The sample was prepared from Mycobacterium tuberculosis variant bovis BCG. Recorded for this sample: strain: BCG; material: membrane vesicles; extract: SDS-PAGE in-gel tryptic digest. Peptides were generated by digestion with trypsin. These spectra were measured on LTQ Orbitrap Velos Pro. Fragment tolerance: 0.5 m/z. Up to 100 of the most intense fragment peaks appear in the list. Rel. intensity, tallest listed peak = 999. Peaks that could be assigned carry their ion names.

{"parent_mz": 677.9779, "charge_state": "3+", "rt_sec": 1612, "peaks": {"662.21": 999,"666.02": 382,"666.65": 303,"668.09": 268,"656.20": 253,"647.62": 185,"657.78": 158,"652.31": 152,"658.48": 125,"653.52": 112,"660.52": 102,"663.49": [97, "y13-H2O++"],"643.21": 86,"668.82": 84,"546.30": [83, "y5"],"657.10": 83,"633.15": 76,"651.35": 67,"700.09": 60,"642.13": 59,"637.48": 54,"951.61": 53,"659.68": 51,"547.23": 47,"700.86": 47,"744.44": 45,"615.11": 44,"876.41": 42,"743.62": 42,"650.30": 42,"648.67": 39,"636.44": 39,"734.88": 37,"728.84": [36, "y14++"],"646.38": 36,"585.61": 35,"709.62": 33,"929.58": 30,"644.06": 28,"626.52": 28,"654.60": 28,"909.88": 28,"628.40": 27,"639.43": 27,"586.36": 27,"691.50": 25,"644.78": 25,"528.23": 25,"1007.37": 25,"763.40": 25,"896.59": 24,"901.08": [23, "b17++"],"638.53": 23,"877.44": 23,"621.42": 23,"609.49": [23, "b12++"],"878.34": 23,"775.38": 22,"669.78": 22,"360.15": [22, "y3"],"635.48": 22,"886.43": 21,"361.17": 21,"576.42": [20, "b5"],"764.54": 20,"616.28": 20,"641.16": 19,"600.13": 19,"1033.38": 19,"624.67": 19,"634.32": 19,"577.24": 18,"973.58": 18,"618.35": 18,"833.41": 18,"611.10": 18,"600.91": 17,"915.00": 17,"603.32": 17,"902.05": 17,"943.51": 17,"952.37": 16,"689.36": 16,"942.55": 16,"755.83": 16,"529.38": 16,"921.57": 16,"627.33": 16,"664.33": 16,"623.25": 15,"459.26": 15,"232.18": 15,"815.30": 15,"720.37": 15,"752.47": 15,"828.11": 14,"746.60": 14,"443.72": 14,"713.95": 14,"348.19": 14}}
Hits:
1. RYANAIGSAELAESSVQGR with an iron(III) ion in place of three protons (+52.911 Da) (unlocalised) | possible, 40%
Precursor neutral mass: 2030.912 Da